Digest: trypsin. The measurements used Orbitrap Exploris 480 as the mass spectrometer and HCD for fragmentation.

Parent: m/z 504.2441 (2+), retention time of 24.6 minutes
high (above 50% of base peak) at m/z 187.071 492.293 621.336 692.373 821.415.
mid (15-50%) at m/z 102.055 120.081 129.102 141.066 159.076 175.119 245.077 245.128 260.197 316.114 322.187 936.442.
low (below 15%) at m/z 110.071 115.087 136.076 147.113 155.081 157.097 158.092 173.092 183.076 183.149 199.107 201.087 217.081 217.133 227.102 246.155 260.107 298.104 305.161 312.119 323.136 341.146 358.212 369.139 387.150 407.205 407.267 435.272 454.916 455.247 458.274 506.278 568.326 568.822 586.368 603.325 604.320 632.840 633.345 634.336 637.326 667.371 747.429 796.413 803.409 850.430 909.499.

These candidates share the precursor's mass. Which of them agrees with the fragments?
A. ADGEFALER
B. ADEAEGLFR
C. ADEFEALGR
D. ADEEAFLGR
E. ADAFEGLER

ADEAEGLFR, labeled B. The b and y ion matches total 4 for A, 11 for B, 6 for C, 7 for D and 4 for E.

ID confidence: very high, 99%
Fragment annotation:
mz,ion
102.055,imm(E)
120.081,imm(F)
158.092,y1-NH3
159.076,a2
173.092,internal EA-CO
175.119,y1
183.076,internal EA-H2O
187.071,b2
201.087,internal EA
217.081,internal DE-CO
245.077,internal DE
298.104,b3-H2O
305.161,y2-NH3
316.114,b3
322.187,y2
369.139,b4-H2O
387.150,b4
435.272,y3
492.293,y4
603.325,y5-H2O
621.336,y5
692.373,y6
803.409,y7-H2O
821.415,y7
936.442,y8
Probable second peptide in the scan: GVCLQVMTR/2 at m/z 503.76, with b2 157.097, b3 260.107, y3 407.205, y4 506.278, y5 634.336, y7 850.430